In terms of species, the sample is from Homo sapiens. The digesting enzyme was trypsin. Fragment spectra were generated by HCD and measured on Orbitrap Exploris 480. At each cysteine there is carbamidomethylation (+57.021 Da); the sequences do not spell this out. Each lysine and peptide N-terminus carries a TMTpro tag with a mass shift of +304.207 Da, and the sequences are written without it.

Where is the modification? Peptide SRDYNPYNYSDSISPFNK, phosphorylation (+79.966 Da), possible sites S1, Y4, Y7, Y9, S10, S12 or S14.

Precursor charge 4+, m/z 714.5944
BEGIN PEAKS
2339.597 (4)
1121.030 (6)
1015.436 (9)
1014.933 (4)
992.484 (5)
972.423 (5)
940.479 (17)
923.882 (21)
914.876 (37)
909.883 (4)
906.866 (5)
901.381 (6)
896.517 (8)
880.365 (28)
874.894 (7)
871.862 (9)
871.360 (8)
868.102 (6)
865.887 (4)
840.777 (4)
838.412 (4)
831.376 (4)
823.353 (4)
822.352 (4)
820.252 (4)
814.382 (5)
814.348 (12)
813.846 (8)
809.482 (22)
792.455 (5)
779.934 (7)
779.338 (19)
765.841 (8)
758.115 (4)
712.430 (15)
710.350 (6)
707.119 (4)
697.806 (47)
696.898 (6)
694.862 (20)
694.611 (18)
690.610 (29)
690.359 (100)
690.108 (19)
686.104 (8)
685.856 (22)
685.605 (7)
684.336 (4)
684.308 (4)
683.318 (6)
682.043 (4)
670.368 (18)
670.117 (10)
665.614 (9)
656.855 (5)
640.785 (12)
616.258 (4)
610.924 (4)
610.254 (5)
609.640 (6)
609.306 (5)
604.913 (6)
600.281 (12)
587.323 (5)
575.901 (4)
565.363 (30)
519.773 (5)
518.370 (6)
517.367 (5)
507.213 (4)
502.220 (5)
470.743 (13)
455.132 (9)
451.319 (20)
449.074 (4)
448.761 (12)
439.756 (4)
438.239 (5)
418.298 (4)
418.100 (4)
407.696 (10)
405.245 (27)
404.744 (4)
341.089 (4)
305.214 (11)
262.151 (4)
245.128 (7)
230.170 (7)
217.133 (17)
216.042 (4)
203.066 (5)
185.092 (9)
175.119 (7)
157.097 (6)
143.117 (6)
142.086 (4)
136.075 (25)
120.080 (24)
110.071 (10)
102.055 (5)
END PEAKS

Site assignment: Y7 (SRDYNPY(+79.97)NYSDSISPFNK). On the basis of b7^2 at 640.785 and b8^2 at 697.806, the site that fits is Y7, not Y9. A modification at Y7 accounts for b5^2 at 470.743 and b5 at 940.479, whereas one at Y4 does not. b7^2 at 640.785, b8^2 at 697.806 and b9^2 at 779.338 can be matched with the modification on Y7, but not with it on S10.

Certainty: 0.98
Annotation:
mz,ion
120.080,F immonium
136.075,Y immonium
157.097,internal-SP-CO
185.092,internal-SP
203.066,internal-SD
216.042,Y(ph) immonium
217.133,internal-PF-CO
245.128,internal-PF
305.214,cleaved tag
341.089,internal-PY(+79.97)
405.245,y4^2
439.756,y5-H2O^2
448.761,y5^2
451.319,y1
455.132,internal-NPY(+79.97)
470.743,b5^2
565.363,y2
640.785,b7^2
697.806,b8^2
712.430,y3
779.338,b9^2
792.455,y4-NH3
809.482,y4
813.846,b10-H2O^2
814.348,b10-H2O^2 iso1
820.252,internal-PY(+79.97)NYSD
871.360,b11-H2O^2
871.862,b11-NH3^2
880.365,b11^2
896.517,y5
914.876,b12-H2O^2
923.882,b12^2
940.479,b5
1014.933,b14-H2O^2
1015.436,b14-NH3^2